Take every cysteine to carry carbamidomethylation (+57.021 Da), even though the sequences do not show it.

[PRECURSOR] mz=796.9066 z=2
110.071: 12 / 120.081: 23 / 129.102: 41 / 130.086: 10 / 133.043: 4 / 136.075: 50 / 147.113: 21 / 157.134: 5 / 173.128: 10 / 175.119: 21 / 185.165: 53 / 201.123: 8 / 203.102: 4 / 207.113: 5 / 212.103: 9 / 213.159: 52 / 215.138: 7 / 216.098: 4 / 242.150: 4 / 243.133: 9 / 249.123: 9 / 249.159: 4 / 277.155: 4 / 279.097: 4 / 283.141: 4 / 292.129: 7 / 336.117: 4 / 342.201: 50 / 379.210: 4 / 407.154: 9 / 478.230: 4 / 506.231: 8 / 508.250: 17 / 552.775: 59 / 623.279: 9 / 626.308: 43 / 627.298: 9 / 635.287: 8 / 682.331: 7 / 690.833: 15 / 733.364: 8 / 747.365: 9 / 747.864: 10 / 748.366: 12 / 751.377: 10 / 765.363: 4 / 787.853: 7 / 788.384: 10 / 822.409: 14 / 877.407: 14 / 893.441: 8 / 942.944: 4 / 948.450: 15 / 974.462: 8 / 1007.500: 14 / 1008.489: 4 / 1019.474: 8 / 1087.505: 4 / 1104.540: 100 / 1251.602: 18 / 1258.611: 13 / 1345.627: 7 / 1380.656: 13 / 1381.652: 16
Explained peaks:
imm(F) 120.08
y1 175.12
a2 185.17
internal PN 212.10
b2 213.16
internal IE-28 215.14
internal IE 243.13
internal PNA 283.14
b3 342.20
y3 379.21
y4 508.25
y10(2+) 552.78
y5 623.28
y11(2+) 626.31
y12(2+) 690.83
y6-18 733.36
y13(2+) 747.37
y13(2+)+i 747.86
y13(2+)+2i 748.37
y6 751.38
prec-17(2+) 788.38
y7 822.41
y8 893.44
y9 1007.50
y10-17 1087.51
y10 1104.54
y11 1251.60
y12 1380.66
y12+i 1381.65
Leading candidate: VIEFPNAAKDEFGR (confidence 0.99)
Chemical formula: C72H109N19O22; Precursor error: -0.5 ppm; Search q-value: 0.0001; Neutral mass: 1591.799 Da; Residues the ladder does not order: F12-G13

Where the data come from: Peptides were generated by digestion with trypsin.